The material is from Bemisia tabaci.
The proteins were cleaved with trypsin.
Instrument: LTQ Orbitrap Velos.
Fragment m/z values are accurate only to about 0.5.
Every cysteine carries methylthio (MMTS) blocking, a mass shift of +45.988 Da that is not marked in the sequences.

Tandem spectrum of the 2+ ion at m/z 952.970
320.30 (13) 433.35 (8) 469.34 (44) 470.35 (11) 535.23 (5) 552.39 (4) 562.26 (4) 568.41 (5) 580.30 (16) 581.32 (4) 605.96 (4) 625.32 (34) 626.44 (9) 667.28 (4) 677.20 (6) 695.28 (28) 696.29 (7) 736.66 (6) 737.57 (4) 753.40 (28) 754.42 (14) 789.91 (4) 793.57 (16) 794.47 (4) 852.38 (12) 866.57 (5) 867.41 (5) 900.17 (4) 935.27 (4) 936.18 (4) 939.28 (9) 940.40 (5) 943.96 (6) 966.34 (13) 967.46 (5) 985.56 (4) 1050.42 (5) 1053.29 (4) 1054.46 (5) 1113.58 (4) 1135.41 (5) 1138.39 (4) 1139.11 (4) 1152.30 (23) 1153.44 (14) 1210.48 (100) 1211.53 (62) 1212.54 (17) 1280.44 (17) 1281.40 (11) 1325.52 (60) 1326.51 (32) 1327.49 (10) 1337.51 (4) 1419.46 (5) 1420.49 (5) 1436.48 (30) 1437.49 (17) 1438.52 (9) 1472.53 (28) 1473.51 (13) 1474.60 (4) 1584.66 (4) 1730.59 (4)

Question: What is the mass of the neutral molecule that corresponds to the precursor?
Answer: In daltons, 1903.925, from (m/z − 1.00728) × 2.

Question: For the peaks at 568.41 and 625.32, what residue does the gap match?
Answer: Difference 56.91, in line with glycine (G) (residue mass 57.02).

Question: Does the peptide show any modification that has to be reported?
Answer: Modifications to report: none.

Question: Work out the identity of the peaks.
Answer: 1210.48 [y10], 1211.53 [y10 isotope], 1325.52 [y11], 469.34 [y3], 625.32 [y5], 1326.51 [y11 isotope], 1436.48 [b13], 753.40 [y6], 695.28 [b6], 1472.53 [y12], 1152.30 [b10], 1437.49 [b13 isotope], 1280.44 [b11], 793.57 [y13 2+], 580.30 [b5], 754.42 [y6 isotope], 1153.44 [b10 isotope], 966.34 [y8], 320.30 [b3], 1473.51 [y12 isotope], 852.38 [y7], 1281.40 [b11 isotope], 470.35 [y3 isotope], 626.44 [y5 isotope], 939.28 [b8], 696.29 [b6 isotope], 736.66 [y12 2+], 677.20 [b6-H2O], 943.96 [precursor-H2O 2+], 967.46 [y8 isotope], 1135.41 [b10-NH3], 568.41 [y4], 1419.46 [b13-NH3], 940.40 [b8 isotope], 1420.49 [b13-NH3 isotope], 605.96 [y10 2+], 1730.59 [b15], 667.28 [a6], 1113.58 [y9], 562.26 [b5-H2O], 1337.51 [b12], 1053.29 [b9], 581.32 [b5 isotope]

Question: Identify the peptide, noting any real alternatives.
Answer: DGFLFDPFNVQGVFFR (99%)

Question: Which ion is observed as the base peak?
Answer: The peak at m/z 1210.48 comes from y10, that is, the last 10 residues (PFNVQGVFFR), charge 1+.